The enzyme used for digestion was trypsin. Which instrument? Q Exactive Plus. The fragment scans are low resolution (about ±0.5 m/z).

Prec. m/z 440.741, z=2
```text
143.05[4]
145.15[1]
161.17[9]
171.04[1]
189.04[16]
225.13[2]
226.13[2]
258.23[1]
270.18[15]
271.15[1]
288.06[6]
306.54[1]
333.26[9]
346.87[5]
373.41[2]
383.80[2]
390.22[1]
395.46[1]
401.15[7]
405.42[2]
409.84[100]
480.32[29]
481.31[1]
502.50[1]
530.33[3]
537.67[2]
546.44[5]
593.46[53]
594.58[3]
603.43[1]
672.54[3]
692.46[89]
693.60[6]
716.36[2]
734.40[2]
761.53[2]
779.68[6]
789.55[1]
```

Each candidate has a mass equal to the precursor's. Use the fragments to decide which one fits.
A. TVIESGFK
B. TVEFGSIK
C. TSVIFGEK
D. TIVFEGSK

Choice C, TSVIFGEK. Number of matched b and y ions: 4 for A, 4 for B, 11 for C and 4 for D.

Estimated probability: 99%
Annotated peaks: 161.17 (a2); 189.04 (b2); 270.18 (b3-18); 333.26 (y3); 346.87 (y6^2+); 401.15 (b4); 480.32 (y4); 481.31 (y4 M+1); 530.33 (b5-18); 593.46 (y5); 594.58 (y5 M+1); 692.46 (y6); 693.60 (y6 M+1); 716.36 (b7-18); 734.40 (b7); 779.68 (y7)